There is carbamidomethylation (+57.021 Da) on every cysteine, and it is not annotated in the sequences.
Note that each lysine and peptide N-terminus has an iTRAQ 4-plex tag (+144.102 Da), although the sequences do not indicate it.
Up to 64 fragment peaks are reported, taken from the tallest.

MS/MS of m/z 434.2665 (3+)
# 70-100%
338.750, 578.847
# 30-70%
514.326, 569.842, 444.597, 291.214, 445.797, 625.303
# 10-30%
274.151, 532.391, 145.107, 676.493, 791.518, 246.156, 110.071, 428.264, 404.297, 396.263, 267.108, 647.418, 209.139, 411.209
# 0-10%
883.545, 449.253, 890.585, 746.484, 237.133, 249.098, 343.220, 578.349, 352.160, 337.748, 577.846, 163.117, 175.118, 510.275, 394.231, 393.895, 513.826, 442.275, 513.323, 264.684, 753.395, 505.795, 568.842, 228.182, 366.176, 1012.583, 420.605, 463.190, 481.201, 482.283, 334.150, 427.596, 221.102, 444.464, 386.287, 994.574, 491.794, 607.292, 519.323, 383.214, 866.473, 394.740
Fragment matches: y1 +K (291.214) | y2 +L (404.297) | y3 +K (676.493) | y3^2+ (338.750) | y4 +D (791.518) | y4^2+ (396.263) | y5 +V (890.585) | y5^2+ (445.797) | y6^2+ +H (514.326) | y6^3+ (343.220) | b1 +E (274.151) | b2 +H (411.209) | b3 +V (510.275) | b4 +D (625.303) | b5^2+ +K (449.253) | b6^2+ +L (505.795) | y2-18 (386.287) | b4-18 (607.292) | a1 (246.156) | a2 (383.214) | a3 (482.283) | p-18^3+ (428.264) | internal HV-28 (209.139) | internal HV (237.133) | internal HVD (352.160) | H immonium (110.071) | cleaved tag (145.107)
Ranked matches:
- EHVDKLK (99%)
Molecular formula: C50[13C]9H101N14[15N]3O15 | Calculated mass: 1299.7876 Da | Error: -7.6 ppm | Cleavages seen: 6 of 6 | From protein: Cytoplasmic dynein 1 light intermediate chain 1 (DYNC1LI1, Q9Y6G9)

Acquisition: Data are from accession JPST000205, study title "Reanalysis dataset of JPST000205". The material is from Homo sapiens. Sample details: strain: HCT116; material: cells; health: colorectal cancer; itraq mix: metastatic clone (116, 117) vs non-metastatic parent clone (114, 115). The protease used was trypsin. Instrument used: LTQ Orbitrap Velos.